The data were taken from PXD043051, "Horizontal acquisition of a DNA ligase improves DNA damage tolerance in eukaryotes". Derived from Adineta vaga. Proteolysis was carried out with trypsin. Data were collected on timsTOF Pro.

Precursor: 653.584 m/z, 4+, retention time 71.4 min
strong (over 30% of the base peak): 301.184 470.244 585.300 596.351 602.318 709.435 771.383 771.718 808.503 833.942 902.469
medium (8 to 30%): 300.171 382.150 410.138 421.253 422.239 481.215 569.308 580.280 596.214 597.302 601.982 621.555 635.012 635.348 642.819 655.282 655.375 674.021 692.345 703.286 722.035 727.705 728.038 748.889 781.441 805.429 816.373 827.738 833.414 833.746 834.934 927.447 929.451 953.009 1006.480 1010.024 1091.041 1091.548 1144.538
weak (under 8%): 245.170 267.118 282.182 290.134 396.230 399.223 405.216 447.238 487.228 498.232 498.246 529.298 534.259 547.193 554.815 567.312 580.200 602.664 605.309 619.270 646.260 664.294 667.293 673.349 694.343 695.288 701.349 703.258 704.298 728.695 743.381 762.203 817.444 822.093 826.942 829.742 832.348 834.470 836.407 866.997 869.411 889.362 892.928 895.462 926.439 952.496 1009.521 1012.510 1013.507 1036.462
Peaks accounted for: 771.718 is y21 3+ isotope; 585.300 is y11 2+; 771.383 is y21 3+; 833.942 is y16 2+; 902.469 is y17 2+; 602.318 is y17 3+ isotope; 301.184 is y3; 748.889 is y14 2+; 728.038 is y20 3+ isotope; 410.138 is int MYD; 1091.548 is y20 2+ isotope; 601.982 is y17 3+; 635.348 is y18 3+ isotope; 833.746 is y22 3+ isotope; 300.171 is b2; 727.705 is y20 3+; 692.345 is y13 2+; 1091.041 is y20 2+; 805.429 is y15 2+; 642.819 is y12 2+; 421.253 is int HGLI; 833.414 is y22 3+; 635.012 is y18 3+; 596.214 is int WMYD; 1009.521 is y19 2+; 529.298 is y5; 673.349 is y19 3+; 701.349 is y7
Sequences that fit:
- IWMYDVHGLIVDSRPQGDLDGPK - 0.99
Modifications: none
Molecular formula: C117H179N31O35S
Monoisotopic mass: 2610.2901 Da
Explained intensity: 46%
Cleavages seen: 15 of 22
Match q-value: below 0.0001
Protein match: Malic enzyme (EDS130_LOCUS8638, A0A813XXU5)
Residues: 364-386
Observed mass: 2610.307 Da
Order not fixed by the main ion series: S13-Q16, G17-D18, L19-D20, G21-K23